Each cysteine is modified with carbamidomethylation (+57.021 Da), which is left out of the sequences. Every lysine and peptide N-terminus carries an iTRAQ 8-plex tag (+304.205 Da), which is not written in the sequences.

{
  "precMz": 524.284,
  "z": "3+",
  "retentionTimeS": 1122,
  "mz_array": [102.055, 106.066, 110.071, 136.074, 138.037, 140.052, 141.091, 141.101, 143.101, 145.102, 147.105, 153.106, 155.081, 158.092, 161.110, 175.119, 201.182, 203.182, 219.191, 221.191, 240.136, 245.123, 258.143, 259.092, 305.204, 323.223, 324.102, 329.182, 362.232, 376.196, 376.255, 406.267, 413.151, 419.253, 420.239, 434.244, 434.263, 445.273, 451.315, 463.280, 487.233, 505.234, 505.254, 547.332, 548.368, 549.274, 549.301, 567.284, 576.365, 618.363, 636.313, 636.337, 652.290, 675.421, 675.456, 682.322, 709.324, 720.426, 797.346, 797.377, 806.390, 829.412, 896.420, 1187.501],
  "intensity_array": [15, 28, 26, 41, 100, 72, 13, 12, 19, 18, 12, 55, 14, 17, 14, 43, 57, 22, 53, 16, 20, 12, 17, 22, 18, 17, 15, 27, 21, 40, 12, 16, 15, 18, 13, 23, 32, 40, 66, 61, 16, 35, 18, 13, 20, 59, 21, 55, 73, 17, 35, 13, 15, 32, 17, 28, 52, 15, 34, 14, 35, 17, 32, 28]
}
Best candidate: GTIVVDN[Deamidated]SSAFR [99%]
Modifications: deamidation on N7 | Elemental formula: C61[13C]7H111N18[15N]O23 | Backbone bonds with an ion: 8 of 11 | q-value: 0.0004
Interpreted peaks: 576.37: b3 | 463.28: b2 | 549.27: y5-H2O | 567.28: y5 | 175.12: y1 | 445.27: b2-H2O | 376.20: y3-NH3 | 797.35: y7 | 896.42: y8 | 682.32: y6 | 362.23: b1 | 548.37: a3 | 158.09: y1-NH3

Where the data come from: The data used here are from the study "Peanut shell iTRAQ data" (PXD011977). The sample was sourced from Arachis hypogaea. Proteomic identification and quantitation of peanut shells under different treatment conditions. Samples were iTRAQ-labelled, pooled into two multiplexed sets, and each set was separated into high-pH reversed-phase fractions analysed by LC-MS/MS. Recorded for this sample: run type: fraction series; material: shell; extract: high-pH reversed-phase peptide fraction; itraq channels: mixed treatment conditions. Enzymatic digestion was performed using trypsin. Acquisition was done on TripleTOF 5600.